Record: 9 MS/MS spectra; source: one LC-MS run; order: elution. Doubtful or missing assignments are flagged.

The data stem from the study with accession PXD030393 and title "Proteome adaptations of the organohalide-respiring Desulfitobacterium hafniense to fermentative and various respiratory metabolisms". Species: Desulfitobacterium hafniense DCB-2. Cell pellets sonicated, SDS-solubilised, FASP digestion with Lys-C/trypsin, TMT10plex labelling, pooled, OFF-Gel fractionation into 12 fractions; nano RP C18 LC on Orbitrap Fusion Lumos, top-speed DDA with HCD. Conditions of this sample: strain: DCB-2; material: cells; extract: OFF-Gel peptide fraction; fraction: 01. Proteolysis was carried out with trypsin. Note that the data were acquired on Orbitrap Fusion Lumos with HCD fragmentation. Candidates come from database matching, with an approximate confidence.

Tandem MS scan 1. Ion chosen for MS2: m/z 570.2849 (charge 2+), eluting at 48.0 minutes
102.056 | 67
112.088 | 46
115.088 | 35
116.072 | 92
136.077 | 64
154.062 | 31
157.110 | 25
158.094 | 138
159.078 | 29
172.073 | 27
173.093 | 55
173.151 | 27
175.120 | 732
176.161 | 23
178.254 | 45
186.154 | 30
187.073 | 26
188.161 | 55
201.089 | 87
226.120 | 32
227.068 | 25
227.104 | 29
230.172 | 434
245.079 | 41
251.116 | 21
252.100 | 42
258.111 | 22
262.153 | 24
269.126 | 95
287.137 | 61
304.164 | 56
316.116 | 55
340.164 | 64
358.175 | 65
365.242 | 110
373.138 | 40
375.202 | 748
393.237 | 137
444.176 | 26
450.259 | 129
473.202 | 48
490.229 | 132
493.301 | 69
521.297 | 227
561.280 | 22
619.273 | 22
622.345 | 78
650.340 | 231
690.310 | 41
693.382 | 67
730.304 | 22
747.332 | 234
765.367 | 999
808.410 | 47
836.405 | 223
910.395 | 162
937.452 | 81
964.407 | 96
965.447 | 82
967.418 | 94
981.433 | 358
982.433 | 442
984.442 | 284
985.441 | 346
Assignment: [TMT6plex]-YGAEDAER
Assignment confidence: very strong
Could also be: none found
What each peak is: y1 = 175.120, y2 = 304.164, y3 = 375.202, y4 = 490.229, y5 = 619.273, y6 = 690.310, y7 = 747.332, b1 = 393.237, b2 = 450.259, b3 = 521.297, b4 = 650.340, b5 = 765.367, b6 = 836.405, b7 = 965.447, y1-H2O = 157.110, y1-NH3 = 158.094, y2-NH3 = 287.137, y3-NH3 = 358.175, y4-NH3 = 473.202, y7-NH3 = 730.304, a1 = 365.242, a3 = 493.301, a4 = 622.345, a6 = 808.410, a7 = 937.452, precursor-H2O(2+) = 561.280, int(DA-CO) = 159.078, int(AE-CO) = 173.093, int(DA) = 187.073, int(AE) = 201.089, int(ED-H2O) = 227.068, int(ED) = 245.079, int(GAE) = 258.111, int(AED) = 316.116, int(GAED) = 373.138, Imm-E = 102.056, Imm-R-NH3 = 112.088, Imm-Y = 136.077, cleaved tag = 230.172

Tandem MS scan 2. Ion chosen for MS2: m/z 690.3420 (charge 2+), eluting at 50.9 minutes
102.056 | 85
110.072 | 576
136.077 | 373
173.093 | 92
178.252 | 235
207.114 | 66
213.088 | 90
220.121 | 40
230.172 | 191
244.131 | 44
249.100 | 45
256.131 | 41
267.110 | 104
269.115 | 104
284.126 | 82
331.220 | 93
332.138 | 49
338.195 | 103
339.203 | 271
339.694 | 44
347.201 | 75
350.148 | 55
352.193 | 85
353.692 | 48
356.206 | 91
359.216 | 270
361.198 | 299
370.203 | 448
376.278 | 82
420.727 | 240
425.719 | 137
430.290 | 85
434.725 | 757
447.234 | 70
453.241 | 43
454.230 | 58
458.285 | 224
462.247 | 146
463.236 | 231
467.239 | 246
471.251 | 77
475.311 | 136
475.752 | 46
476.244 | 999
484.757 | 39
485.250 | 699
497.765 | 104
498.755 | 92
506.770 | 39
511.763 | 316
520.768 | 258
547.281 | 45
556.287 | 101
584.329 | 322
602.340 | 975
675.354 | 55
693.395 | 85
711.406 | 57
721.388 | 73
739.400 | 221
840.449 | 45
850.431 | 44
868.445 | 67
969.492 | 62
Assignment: no peptide assigned

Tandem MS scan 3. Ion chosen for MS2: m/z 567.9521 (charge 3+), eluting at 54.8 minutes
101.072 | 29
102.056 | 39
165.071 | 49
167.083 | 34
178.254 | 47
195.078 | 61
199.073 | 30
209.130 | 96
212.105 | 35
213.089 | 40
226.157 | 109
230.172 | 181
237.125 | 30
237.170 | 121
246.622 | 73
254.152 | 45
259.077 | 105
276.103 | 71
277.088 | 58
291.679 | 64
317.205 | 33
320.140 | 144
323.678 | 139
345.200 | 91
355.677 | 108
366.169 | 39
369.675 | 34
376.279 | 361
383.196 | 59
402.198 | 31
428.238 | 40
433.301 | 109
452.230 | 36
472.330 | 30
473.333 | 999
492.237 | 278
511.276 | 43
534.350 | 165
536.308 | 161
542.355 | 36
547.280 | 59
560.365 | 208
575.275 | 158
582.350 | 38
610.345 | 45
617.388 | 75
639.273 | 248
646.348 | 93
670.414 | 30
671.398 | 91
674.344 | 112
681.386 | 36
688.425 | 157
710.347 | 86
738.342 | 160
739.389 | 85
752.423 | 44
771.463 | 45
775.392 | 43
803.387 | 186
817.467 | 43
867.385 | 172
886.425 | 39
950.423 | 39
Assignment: [TMT6plex]-DMM[Dioxidation]VEM[Oxidation]QSPK[TMT6plex]
Assignment confidence: weak
Could also be: [TMT6plex]-DM[Dioxidation]MVEM[Oxidation]QSPK[TMT6plex], very weak
The site of the modification is ambiguous.
What each peak is for the leading candidate: y1 = 376.279, y2 = 473.333, y2(2+) = 237.170, y3 = 560.365, y4 = 688.425, b1 = 345.200, b3 = 639.273, b4 = 738.342, b5 = 867.385, y3-H2O = 542.355, y4-H2O = 670.414, y4-NH3 = 671.398, y5-CH4SO = 771.463, b6-CH4SO = 950.423, a1 = 317.205, a4 = 710.347, int(EM[Oxidation]-H2O) = 259.077, int(M[Oxidation]Q) = 276.103, int(EM[Oxidation]) = 277.088, Imm-Q = 101.072, Imm-E = 102.056, cleaved tag = 230.172

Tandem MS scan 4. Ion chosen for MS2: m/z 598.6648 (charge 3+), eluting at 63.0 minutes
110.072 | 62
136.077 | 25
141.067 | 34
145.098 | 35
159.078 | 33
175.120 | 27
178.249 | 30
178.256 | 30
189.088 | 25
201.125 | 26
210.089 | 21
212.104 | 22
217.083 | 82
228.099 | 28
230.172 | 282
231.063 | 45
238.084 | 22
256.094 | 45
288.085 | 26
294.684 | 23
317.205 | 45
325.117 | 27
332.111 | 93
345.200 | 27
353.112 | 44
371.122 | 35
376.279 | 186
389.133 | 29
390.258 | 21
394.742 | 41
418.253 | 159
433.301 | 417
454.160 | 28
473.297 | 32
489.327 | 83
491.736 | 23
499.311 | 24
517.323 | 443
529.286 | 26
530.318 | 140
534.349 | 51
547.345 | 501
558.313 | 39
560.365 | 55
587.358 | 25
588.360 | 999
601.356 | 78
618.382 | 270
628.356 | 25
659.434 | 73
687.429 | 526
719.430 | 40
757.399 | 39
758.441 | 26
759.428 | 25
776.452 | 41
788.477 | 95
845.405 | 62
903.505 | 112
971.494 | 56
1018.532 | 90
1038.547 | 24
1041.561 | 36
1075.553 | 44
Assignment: [TMT6plex]-STVAVTDDGTANGK[TMT6plex]
Assignment confidence: very strong
Could also be: none found
What each peak is: y1 = 376.279, y2 = 433.301, y3 = 547.345, y4 = 618.382, y5 = 719.430, y6 = 776.452, b1 = 317.205, b2 = 418.253, b3 = 517.323, b4 = 588.360, b5 = 687.429, b6 = 788.477, b7 = 903.505, b8 = 1018.532, b9 = 1075.553, y3-NH3 = 530.318, y4-NH3 = 601.356, y6-H2O = 758.441, y6-NH3 = 759.428, b3-H2O = 499.311, a2 = 390.258, a3 = 489.327, a4 = 560.365, a5 = 659.434, int(GT-H2O) = 141.067, int(GT) = 159.078, int(TD-CO) = 189.088, int(TV) = 201.125, int(TD) = 217.083, int(DD) = 231.063, int(DDG) = 288.085, int(TDD) = 332.111, int(TDDG) = 389.133, cleaved tag = 230.172

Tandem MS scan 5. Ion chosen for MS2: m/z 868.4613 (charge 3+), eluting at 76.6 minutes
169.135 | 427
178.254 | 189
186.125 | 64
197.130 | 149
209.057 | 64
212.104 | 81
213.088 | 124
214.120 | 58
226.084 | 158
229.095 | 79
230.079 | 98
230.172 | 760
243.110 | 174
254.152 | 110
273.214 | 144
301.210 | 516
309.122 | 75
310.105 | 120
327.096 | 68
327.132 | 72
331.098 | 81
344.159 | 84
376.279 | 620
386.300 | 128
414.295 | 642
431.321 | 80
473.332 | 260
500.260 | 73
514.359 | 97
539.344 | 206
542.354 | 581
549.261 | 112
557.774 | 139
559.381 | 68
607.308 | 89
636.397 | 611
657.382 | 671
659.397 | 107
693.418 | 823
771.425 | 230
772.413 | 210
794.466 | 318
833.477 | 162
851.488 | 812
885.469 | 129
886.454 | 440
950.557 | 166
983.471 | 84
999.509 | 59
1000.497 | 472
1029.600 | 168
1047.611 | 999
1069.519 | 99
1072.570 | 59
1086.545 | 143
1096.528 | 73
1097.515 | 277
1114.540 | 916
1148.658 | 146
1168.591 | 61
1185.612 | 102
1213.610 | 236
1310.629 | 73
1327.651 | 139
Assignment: [TMT6plex]-ALQDNN[Deamidated]NNVNQTPVGTGPYK[TMT6plex]
Assignment confidence: weak
Could also be: [TMT6plex]-ALQDNNN[Deamidated]NVNQTPVGTGPYK[TMT6plex], very weak; [TMT6plex]-ALQDN[Deamidated]NNNVNQTPVGTGPYK[TMT6plex], very weak; [TMT6plex]-ALQDNNNN[Deamidated]VNQTPVGTGPYK[TMT6plex], very weak
The site of the modification is ambiguous.
What each peak is for the leading candidate: y1 = 376.279, y2 = 539.344, y3 = 636.397, y4 = 693.418, y5 = 794.466, y6 = 851.488, y7 = 950.557, y8 = 1047.611, y9 = 1148.658, b1 = 301.210, b2 = 414.295, b3 = 542.354, b4 = 657.382, b5 = 771.425, b6 = 886.454, b7 = 1000.497, b8 = 1114.540, b9 = 1213.610, b10 = 1327.651, y6-H2O = 833.477, y8-H2O = 1029.600, y18-H2O(2+) = 1086.545, b7-NH3 = 983.471, b8-H2O = 1096.528, b8-NH3 = 1097.515, b10-NH3 = 1310.629, a1 = 273.214, a2 = 386.300, a3 = 514.359, a9 = 1185.612, int(PV-CO) = 169.135, int(NV-CO) = 186.125, int(PV) = 197.130, int(NV) = 214.120, int(NN) = 229.095, int(DN) = 230.079, int(NQ) = 243.110, int(PVG) = 254.152, int(NQT) = 344.159, cleaved tag = 230.172

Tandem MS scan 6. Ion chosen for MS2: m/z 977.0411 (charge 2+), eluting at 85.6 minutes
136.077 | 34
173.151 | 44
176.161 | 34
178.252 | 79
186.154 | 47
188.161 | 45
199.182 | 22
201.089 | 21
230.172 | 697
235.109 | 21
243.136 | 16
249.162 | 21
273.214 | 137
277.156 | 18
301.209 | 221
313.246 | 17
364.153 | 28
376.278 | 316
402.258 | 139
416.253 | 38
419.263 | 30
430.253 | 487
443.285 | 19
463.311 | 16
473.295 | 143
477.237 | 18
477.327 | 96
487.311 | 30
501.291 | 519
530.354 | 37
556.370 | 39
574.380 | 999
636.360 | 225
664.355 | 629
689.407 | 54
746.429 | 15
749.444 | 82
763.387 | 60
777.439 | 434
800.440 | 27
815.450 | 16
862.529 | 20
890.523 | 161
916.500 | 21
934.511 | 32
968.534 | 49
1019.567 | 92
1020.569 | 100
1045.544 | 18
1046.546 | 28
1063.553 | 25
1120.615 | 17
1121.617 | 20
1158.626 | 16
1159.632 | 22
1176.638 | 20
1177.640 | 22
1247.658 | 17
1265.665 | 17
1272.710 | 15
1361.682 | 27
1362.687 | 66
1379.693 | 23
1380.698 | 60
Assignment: no reliable match

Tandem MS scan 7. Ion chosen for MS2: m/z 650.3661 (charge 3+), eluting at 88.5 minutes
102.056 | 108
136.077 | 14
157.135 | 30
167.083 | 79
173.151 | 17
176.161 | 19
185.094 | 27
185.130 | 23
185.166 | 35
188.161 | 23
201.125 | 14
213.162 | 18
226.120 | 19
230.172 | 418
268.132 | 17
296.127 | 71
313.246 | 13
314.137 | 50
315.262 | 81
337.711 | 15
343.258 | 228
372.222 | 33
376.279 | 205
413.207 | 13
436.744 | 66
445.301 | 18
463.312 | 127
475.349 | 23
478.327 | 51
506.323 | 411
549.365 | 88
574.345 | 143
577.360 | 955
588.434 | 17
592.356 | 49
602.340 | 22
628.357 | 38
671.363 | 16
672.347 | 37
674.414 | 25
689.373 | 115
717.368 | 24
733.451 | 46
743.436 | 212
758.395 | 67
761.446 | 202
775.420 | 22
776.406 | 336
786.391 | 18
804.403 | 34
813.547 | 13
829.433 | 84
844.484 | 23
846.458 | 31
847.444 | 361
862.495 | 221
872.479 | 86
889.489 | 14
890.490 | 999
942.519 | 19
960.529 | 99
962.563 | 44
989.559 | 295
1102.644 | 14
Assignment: [TMT6plex]-LYAPSEVIASN[Ammonia-loss]ESK[TMT6plex]
Assignment confidence: moderate
Could also be: none found
What each peak is: y1 = 376.279, y2 = 463.312, y3 = 592.356, y4 = 689.373, y5 = 776.406, y6 = 847.444, y7 = 960.529, b1 = 343.258, b2 = 506.323, b3 = 577.360, b4 = 674.414, b5 = 761.446, b6 = 890.490, b7 = 989.559, b8 = 1102.644, y2-H2O = 445.301, y3-H2O = 574.345, y4-H2O = 671.363, y4-NH3 = 672.347, y5-H2O = 758.395, y6-H2O = 829.433, y7-H2O = 942.519, b5-H2O = 743.436, b6-H2O = 872.479, a1 = 315.262, a2 = 478.327, a3 = 549.365, a5 = 733.451, a6 = 862.495, int(IA-CO) = 157.135, int(PS-H2O) = 167.083, int(PS) = 185.094, int(IA) = 185.130, int(VI-CO) = 185.166, int(VI) = 213.162, int(PSE-H2O) = 296.127, int(PSE) = 314.137, int(PSEV) = 413.207, Imm-E = 102.056, Imm-Y = 136.077, cleaved tag = 230.172

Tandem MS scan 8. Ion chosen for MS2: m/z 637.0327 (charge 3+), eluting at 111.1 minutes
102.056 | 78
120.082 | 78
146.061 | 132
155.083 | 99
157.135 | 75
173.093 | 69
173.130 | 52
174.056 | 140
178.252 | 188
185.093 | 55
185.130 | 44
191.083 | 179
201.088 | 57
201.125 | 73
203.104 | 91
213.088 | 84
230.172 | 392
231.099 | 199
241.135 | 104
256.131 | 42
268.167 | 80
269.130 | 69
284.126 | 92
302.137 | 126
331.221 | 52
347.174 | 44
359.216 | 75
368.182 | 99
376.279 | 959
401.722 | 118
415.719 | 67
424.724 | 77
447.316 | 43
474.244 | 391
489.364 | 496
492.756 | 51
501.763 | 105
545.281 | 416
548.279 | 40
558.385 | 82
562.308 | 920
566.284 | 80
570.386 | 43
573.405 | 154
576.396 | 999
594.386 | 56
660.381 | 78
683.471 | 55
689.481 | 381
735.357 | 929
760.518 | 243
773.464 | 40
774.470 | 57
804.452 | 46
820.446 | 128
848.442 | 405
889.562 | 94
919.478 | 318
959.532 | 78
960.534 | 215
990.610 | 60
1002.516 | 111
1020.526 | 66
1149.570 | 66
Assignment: [TMT6plex]-EDAW[Trp->Kynurenin]LATEALSLK[TMT6plex]
Assignment confidence: strong
Could also be: none found
What each peak is: y1 = 376.279, y2 = 489.364, y3 = 576.396, y4 = 689.481, y5 = 760.518, y6 = 889.562, y7 = 990.610, b1 = 359.216, b2 = 474.244, b3 = 545.281, b4 = 735.357, b5 = 848.442, b6 = 919.478, b7 = 1020.526, b8 = 1149.570, y3-H2O = 558.385, b7-H2O = 1002.516, a1 = 331.221, a5 = 820.446, int(AT-H2O) = 155.083, int(LA-CO) = 157.135, int(AT) = 173.093, int(LS-CO) = 173.130, int(LA) = 185.130, int(EA) = 201.088, int(LS) = 201.125, int(TE-CO) = 203.104, int(TE-H2O) = 213.088, int(TE) = 231.099, int(ATE-H2O) = 284.126, int(ATE) = 302.137, Imm-E = 102.056, cleaved tag = 230.172

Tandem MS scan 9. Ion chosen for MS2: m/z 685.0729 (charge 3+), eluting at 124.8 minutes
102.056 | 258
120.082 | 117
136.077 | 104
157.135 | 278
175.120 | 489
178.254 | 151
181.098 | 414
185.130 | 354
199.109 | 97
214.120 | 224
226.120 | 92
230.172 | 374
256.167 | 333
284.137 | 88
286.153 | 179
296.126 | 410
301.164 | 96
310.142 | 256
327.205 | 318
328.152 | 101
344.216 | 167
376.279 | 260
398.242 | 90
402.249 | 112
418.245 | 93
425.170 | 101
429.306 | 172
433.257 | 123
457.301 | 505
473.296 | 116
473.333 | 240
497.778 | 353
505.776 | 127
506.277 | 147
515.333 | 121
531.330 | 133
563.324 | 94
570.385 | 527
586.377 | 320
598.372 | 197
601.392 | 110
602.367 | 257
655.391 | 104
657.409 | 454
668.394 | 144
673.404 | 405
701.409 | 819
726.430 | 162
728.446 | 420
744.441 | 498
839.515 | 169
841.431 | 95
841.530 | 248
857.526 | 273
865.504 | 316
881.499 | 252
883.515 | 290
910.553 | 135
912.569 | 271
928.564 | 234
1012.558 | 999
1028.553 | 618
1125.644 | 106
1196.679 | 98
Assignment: unidentified